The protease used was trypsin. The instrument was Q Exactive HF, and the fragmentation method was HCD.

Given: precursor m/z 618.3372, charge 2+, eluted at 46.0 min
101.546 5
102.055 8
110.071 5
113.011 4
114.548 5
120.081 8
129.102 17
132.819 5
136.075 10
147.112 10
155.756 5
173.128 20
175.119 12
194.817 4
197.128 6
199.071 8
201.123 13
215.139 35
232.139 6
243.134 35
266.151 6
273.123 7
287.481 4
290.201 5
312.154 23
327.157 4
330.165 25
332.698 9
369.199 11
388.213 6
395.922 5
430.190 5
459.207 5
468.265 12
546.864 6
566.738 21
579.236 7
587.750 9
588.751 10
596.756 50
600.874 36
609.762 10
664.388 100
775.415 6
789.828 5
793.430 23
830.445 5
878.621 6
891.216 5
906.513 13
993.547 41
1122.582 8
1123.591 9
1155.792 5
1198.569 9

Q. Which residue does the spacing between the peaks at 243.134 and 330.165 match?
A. The gap amounts to 87.031; the matching residue is serine (S) at residue mass 87.032.

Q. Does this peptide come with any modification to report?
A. No, none.

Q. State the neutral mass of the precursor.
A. 1234.660 Da, from (m/z − 1.00728) × 2.

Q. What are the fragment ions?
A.
m/z 175.119: y1 +R
m/z 232.139: y2 +G
m/z 369.199: y3 +H
m/z 468.265: y4 +V
m/z 664.388: y6 +PV
m/z 332.698: y6²⁺
m/z 793.430: y7 +E
m/z 906.513: y8 +L
m/z 993.547: y9 +S
m/z 1122.582: y10 +E
m/z 243.134: b2 +IE
m/z 330.165: b3 +S
m/z 775.415: y7-H2O
m/z 388.213: y7-H2O²⁺
m/z 312.154: b3-H2O
m/z 215.139: a2
m/z 173.128: int SL-CO
m/z 197.128: int PV
m/z 201.123: int SL
m/z 459.207: int ESLE
m/z 102.055: imm(E)
m/z 110.071: imm(H)
m/z 1123.591: y10 isotope

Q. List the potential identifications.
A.
- IESLEPVVHGR, probability 90%